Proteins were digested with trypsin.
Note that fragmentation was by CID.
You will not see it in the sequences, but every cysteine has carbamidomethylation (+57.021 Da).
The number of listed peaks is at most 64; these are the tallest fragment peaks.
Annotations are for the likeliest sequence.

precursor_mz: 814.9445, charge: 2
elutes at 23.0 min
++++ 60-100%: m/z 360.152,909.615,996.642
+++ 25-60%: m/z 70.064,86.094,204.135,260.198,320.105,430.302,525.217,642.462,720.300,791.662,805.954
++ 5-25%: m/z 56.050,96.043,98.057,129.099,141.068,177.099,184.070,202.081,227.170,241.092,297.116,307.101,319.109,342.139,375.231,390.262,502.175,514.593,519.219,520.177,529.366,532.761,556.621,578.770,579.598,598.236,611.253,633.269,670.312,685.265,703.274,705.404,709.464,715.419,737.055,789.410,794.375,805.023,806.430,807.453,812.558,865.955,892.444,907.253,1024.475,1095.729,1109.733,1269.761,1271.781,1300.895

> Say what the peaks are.
70.064 -> imm. P; 86.094 -> imm. L/I; 184.070 -> b2-H2O+; 202.081 -> b2+; 241.092 -> b3-H2O+; 260.198 -> y2+; 319.109 -> internal GTC; 342.139 -> b4-H2O+; 360.152 -> b4+; 430.302 -> y4+; 502.175 -> b5-H2O+; 520.177 -> b5+; 529.366 -> y5+; 633.269 -> b6+; 642.462 -> y6+; 703.274 -> b7-NH3+; 705.404 -> y14-H2O++; 720.300 -> b7+; 805.954 -> precursor-H2O++; 806.430 -> precursor-NH3++; 812.558 -> y8+; 909.615 -> y9+; 996.642 -> y10+; 1109.733 -> y11+; 1269.761 -> y12+

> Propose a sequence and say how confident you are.
NSGTCLSPAVIVGLLK, high

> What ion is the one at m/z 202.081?
mz=202.081; ion=b2+; description=the first 2 residues (NS), charge 1+

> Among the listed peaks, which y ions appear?
y2, y4, y5, y6, y8, y9, y10, y11 and y12.

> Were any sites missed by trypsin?
Zero missed sites.